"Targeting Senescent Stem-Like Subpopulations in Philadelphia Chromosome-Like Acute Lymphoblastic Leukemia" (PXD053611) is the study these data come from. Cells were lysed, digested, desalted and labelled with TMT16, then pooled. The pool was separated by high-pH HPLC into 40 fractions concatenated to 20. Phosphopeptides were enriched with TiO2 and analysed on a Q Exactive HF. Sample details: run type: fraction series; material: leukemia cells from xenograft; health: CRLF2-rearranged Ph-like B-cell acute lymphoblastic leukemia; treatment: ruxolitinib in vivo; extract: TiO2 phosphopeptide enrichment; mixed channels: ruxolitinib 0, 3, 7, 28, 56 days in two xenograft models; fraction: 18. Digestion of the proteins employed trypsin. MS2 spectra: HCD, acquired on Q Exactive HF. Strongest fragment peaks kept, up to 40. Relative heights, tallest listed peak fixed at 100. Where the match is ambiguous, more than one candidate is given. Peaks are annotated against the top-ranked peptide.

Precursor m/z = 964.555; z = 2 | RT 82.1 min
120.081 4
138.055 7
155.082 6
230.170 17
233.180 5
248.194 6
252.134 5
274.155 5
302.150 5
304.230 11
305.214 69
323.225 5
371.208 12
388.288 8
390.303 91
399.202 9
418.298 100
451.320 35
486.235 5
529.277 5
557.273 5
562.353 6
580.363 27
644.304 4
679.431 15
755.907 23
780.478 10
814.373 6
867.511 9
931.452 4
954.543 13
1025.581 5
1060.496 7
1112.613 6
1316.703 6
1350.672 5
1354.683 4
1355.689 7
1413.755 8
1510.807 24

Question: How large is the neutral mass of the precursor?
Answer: 1927.095 Da, i.e. (m/z − 1.00728) × 2.

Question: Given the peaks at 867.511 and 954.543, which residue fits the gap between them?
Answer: The step is 87.032; serine (S) has residue mass 87.032 and matches it.

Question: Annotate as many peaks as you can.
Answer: y1 at 451.320 | y2 at 580.363 | y3 at 679.431 | y4 at 780.478 | y5 at 867.511 | y6 at 954.543 | y7 at 1025.581 | y8 at 1112.613 | y10 at 1316.703 | y11 at 1413.755 | y12 at 1510.807 | y12^2+ at 755.907 | b1 at 418.298 | y2-H2O at 562.353 | a1 at 390.303 | internal PG at 155.082 | internal PPG at 252.134 | internal PGF at 302.150 | internal PPGF at 399.202 | internal PPGFS at 486.235 | internal PPGFSA at 557.273 | immonium F at 120.081 | whole tag at 305.214

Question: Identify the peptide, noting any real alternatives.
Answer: [TMTpro]-LPPGFSASSTVEK[TMTpro]
How sure: very strong
Also possible: nothing close